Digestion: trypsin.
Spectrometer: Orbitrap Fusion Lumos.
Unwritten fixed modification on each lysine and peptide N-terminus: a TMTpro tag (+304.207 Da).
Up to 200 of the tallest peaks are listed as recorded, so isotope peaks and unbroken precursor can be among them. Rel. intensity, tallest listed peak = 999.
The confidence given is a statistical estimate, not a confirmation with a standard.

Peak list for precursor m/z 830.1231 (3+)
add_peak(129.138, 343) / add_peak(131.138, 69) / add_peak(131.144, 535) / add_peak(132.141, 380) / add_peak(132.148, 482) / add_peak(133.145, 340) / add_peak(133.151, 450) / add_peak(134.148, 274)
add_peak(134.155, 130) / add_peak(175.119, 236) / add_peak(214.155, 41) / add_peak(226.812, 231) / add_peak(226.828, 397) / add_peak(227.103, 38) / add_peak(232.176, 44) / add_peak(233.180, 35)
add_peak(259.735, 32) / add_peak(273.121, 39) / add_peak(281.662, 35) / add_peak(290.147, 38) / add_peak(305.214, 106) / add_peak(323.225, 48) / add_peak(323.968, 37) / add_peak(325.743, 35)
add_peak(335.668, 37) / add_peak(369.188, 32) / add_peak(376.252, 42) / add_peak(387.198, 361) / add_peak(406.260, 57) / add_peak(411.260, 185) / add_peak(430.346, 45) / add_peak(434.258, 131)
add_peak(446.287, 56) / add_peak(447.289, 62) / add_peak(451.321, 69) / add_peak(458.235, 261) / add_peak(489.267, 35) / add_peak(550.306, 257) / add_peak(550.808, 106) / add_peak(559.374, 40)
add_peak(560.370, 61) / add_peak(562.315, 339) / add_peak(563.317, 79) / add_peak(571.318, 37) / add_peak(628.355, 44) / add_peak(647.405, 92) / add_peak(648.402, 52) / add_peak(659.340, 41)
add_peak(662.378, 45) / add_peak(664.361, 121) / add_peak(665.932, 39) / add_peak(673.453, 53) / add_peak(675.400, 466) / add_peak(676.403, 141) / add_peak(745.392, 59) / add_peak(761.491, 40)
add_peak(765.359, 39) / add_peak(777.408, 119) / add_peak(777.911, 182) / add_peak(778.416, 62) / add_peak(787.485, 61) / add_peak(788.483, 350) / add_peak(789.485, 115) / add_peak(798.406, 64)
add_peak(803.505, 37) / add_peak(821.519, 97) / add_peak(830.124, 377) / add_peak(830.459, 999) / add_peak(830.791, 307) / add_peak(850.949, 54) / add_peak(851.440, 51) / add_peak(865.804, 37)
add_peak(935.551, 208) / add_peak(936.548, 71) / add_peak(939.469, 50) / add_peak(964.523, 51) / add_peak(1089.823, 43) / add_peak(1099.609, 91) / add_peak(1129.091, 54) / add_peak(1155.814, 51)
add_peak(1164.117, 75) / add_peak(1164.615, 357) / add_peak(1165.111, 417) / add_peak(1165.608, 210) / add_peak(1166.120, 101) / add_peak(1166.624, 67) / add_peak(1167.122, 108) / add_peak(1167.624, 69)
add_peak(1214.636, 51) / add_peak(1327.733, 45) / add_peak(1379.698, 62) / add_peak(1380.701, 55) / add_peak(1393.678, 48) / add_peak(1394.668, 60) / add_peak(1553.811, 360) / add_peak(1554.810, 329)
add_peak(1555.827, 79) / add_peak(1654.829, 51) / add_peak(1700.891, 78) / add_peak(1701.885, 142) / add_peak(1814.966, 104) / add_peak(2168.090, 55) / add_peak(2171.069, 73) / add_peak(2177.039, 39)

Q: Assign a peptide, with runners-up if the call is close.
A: EQIIFPEIDYDKVDR
Reliability: near certain

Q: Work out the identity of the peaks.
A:
| m/z | ion |
|---|---|
| 129.14 | reporter |
| 131.14 | reporter |
| 131.14 | reporter |
| 132.14 | reporter |
| 132.15 | reporter |
| 133.15 | reporter |
| 133.15 | reporter |
| 134.15 | reporter |
| 134.16 | reporter |
| 175.12 | y_1 |
| 227.10 | int PE |
| 273.12 | y_2-NH3 |
| 290.15 | y_2 |
| 305.21 | tag ion |
| 406.26 | a_1 |
| 411.26 | y_4^2 |
| 434.26 | b_1 |
| 550.31 | y_6^2 |
| 550.81 | y_6^2 iso1 |
| 562.32 | b_2 |
| 563.32 | b_2 iso1 |
| 647.41 | a_3 |
| 648.40 | a_3 iso1 |
| 664.36 | y_8^2 |
| 675.40 | b_3 |
| 676.40 | b_3 iso1 |
| 777.41 | y_10^2 |
| 777.91 | y_10^2 iso1 |
| 778.42 | y_10^2 iso2 |
| 788.48 | b_4 |
| 789.49 | b_4 iso1 |
| 803.51 | y_4-H2O |
| 821.52 | y_4 |
| 830.12 | prec^3 |
| 830.46 | prec^3 iso1 |
| 830.79 | prec^3 iso2 |
| 850.95 | y_11^2 |
| 935.55 | b_5 |
| 936.55 | b_5 iso1 |
| 1099.61 | y_6 |
| 1214.64 | y_7 |
| 1327.73 | y_8 |
| 1553.81 | y_10 |
| 1554.81 | y_10 iso1 |
| 1555.83 | y_10 iso2 |
| 1700.89 | y_11 |
| 1701.89 | y_11 iso1 |

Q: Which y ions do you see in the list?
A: y1, y2, y4, y6, y7, y8, y10 and y11.

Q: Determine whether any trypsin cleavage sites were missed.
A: 1, C-terminal to K12.

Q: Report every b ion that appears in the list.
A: b1, b2, b3, b4 and b5.

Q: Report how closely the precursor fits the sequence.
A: Compared with the calculated m/z (830.1242), the error amounts to -1.3 ppm.